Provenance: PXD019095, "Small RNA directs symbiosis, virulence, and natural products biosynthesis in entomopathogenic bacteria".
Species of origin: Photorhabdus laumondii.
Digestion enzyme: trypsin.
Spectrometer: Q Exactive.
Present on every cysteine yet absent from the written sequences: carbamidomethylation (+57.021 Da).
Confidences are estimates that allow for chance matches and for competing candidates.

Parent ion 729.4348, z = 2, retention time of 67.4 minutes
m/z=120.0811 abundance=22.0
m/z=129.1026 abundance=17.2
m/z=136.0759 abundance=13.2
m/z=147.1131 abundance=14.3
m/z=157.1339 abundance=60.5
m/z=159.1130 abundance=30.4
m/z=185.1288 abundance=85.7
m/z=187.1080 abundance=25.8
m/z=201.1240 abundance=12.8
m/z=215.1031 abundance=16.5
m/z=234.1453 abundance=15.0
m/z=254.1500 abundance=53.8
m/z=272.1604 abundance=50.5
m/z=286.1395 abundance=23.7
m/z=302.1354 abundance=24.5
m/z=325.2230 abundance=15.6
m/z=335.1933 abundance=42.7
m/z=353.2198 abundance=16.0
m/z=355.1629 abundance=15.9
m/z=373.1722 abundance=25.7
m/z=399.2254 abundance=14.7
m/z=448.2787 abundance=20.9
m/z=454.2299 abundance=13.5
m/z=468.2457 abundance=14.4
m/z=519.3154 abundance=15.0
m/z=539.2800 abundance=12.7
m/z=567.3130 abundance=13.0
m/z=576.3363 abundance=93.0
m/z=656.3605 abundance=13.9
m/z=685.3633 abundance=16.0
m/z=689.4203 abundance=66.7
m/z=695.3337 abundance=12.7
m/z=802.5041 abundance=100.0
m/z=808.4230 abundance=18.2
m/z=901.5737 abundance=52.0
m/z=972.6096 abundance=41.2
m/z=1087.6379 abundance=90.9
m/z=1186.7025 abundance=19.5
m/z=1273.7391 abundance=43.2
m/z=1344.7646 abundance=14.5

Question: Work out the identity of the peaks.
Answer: y8+ (802.50), y6+ (576.34), y11+ (1087.64), b2+ (185.13), y7+ (689.42), a2+ (157.13), b3-H2O+ (254.15), y9+ (901.57), b3+ (272.16), y13+ (1273.74), y3+ (335.19), y10+ (972.61), int. SV-CO (159.11), int. SV (187.11), int. ASVD (373.17), int. SVD (302.14), int. VDA (286.14), y4+ (448.28), y12+ (1186.70), y1-H2O+ (129.10), int. VD (215.10), b4-H2O+ (353.22), y2+ (234.15), y5+ (519.32), int. DAVL (399.23), y14+ (1344.76), b5-H2O+ (468.25), y1+ (147.11), b7+ (656.36), b6-H2O+ (539.28)

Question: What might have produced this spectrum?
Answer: IASVDAVLLGAITSK (almost certain)

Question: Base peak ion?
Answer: The signal at m/z 802.5041 corresponds to y8+, namely the last 8 residues (LLGAITSK), charge 1+.

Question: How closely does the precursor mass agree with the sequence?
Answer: theoretical_mz=729.4323; error=+3.4 ppm.